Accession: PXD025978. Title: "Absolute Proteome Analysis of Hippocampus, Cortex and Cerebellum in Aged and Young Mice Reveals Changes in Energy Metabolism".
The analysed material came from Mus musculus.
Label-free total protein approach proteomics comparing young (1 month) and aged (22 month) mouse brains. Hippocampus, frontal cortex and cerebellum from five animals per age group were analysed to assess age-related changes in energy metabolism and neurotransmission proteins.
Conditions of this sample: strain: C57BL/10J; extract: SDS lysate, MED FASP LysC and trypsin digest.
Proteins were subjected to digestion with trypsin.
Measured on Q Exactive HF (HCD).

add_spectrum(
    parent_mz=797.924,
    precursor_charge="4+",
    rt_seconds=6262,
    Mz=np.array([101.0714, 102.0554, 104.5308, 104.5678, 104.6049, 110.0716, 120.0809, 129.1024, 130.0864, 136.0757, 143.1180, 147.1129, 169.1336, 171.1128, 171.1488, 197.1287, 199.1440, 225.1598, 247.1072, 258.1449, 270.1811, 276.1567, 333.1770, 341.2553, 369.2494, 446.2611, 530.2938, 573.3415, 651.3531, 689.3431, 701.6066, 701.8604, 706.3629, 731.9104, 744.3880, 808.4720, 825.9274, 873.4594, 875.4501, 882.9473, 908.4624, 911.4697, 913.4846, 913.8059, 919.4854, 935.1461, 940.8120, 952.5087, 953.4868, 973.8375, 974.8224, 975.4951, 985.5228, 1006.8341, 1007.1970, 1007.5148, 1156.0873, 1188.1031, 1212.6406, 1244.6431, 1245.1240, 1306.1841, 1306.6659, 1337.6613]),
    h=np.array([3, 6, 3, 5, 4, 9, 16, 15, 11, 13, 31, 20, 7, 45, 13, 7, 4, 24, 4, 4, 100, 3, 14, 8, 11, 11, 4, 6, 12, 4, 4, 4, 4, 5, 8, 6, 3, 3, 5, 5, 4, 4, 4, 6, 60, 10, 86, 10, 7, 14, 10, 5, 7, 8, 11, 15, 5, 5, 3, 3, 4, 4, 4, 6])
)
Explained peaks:
147.1129	y1
276.1567	y2
333.1770	y3
446.2611	y4
689.3431	y6
530.2938	y9^2
651.3531	y11^2
744.3880	y13^2
825.9274	y14^2
882.9473	y15^2
908.4624	y23^3
940.8120	y24^3
973.8375	y25^3
171.1128	b2
270.1811	b3
369.2494	b4
129.1024	y1-H2O
130.0864	y1-NH3
258.1449	y2-H2O
143.1180	a2
341.2553	a4
169.1336	int(VP-CO)
171.1488	int(VV-CO)
197.1287	int(VP)
199.1440	int(VV)
102.0554	Imm-E
136.0757	Imm-Y
Call: GLVVPVIRNVETM(ox)NYADIERTINELGEK
Est. probability: 0.99
PTMs: oxidation on M13
Explained intensity: 61%
Bond coverage: 14 of 27
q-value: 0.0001
Protein match: Dihydrolipoyllysine-residue succinyltransferase component of 2-oxoglutarate dehydrogenase complex, mitochondrial (Dlst, Q9D2G2)
Observed mass: 3187.667 Da